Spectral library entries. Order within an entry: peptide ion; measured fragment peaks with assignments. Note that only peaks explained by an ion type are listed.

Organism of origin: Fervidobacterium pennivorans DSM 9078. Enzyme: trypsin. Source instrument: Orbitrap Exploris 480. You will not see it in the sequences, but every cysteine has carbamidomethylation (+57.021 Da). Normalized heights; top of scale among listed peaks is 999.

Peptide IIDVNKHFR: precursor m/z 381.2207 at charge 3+
120.081 409 immonium F
175.119 416 y1
187.108 873 int. DV-CO
199.180 811 a2
201.123 147 int. ID-CO
214.118 56 int. VN
215.103 208 int. DV
227.175 85 b2
229.118 267 int. ID
230.125 125 y3²⁺
285.133 53 int. HF
294.173 92 y4²⁺
322.187 445 y2
329.143 87 int. DVN
342.686 65 y5-NH3²⁺
351.195 424 y5²⁺
392.218 96 y6-NH3²⁺
400.729 365 y6²⁺
442.221 102 y3-NH3
449.732 228 y7-NH3²⁺
458.243 867 y7²⁺
459.246 999 y3
506.277 73 y8-NH3²⁺
514.785 465 y8²⁺
587.341 401 y4
684.355 142 y5-NH3
701.384 810 y5
800.455 229 y6
915.478 294 y7
Est. probability: 0.99

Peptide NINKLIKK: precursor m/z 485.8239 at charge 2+
129.102 999 y1-H2O
130.086 279 y1-NH3
147.113 533 y1
200.139 731 a2
228.134 156 b2
257.196 56 y2-H2O
275.207 168 y2
342.175 35 b3
356.229 112 int. INK
388.292 62 y3
428.801 68 y7²⁺
453.240 38 b4-NH3
477.314 92 precursor-NH3²⁺
501.376 78 y4
565.346 50 b5-H2O
566.334 54 b5-NH3
583.355 127 b5
629.469 58 y5
696.440 88 b6
726.486 62 y6-NH3
743.513 357 y6
Est. probability: 0.99

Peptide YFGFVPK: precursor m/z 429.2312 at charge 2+
120.081 520 immonium F
129.102 195 y1-H2O
130.086 38 y1-NH3
136.075 999 immonium Y
147.113 118 y1
177.102 29 int. FG-CO
205.097 71 int. FG
226.155 100 y2-H2O
244.165 673 y2
283.143 285 a2
304.166 23 int. GFV
311.139 28 b2
343.234 42 y3
352.165 112 int. FGF
368.161 25 b3
547.323 138 y5
694.391 80 y6
Est. probability: 0.98

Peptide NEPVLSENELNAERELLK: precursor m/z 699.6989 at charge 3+
129.102 494 y1-H2O
130.086 168 y1-NH3
147.113 391 y1
169.133 913 int. PV-CO
197.128 740 int. PV
201.123 75 int. LS
216.098 825 a2
226.082 325 b2-H2O
244.093 492 b2
260.197 159 y2
310.213 157 int. PVL
341.144 73 b3
618.670 178 y16³⁺
658.426 72 y5
664.861 100 y11²⁺
729.381 125 y12²⁺
772.899 567 y13²⁺
787.463 79 y6
820.436 72 y14-H2O²⁺
820.935 93 y14-NH3²⁺
829.441 999 y14²⁺
858.508 108 y7
878.976 308 y15²⁺
918.998 94 y16-NH3²⁺
927.502 879 y16²⁺
972.548 233 y8
1085.637 170 y9
1214.688 78 y10
1328.722 134 y11
1457.755 76 y12
1544.795 175 y13
1657.887 98 y14
Est. probability: 0.99